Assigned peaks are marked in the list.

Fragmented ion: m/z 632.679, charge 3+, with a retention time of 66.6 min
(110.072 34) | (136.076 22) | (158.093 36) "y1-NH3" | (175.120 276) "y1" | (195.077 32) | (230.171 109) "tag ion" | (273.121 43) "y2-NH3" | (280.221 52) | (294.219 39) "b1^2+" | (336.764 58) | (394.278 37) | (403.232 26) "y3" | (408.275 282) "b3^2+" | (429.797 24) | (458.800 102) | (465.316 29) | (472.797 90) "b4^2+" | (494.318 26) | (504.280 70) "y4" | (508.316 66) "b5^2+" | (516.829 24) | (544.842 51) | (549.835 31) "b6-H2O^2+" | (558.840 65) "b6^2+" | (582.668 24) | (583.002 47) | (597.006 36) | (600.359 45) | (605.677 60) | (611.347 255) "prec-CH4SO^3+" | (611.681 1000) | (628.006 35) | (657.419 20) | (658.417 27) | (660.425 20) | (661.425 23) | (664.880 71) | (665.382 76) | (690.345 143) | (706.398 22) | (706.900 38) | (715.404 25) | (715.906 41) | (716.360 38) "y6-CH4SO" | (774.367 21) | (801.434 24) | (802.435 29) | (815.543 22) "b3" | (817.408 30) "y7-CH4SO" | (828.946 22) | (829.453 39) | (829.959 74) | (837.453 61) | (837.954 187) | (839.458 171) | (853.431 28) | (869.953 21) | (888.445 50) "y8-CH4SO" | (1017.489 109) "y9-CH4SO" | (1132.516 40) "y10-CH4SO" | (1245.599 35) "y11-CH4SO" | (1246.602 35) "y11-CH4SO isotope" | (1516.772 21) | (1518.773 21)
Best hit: [+229.1629]-K[+229.1629]IDEATM[+15.9949]ETLDR - secure
Mods: a TMT 6/10/11-plex tag on the N-terminus, a TMT 6/10/11-plex tag on K1 and oxidation on M7
Elemental formula: C74[13C]8H140N18[15N]2O28S
Monoisotopic mass: 1895.0076 Da
Explained intensity: 37%
Bonds covered: 8 of 11
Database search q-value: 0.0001
Source protein: Sigma54 specific transcriptional regulator, Fis family (Dhaf_4608, B8FXK8)
Organism: Desulfitobacterium hafniense
Precursor neutral mass: 1895.015 Da
Order not fixed by the main ion series: I2-D3, M7-E8, L10-D11

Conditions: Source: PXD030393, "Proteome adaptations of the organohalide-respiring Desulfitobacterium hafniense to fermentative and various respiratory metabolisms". This sample is of Desulfitobacterium hafniense DCB-2 origin. Sample conditions: strain: DCB-2; material: cells; extract: OFF-Gel peptide fraction; fraction: 01. Proteins were proteolysed with trypsin. Acquisition details: instrument Orbitrap Fusion Lumos, fragmentation HCD.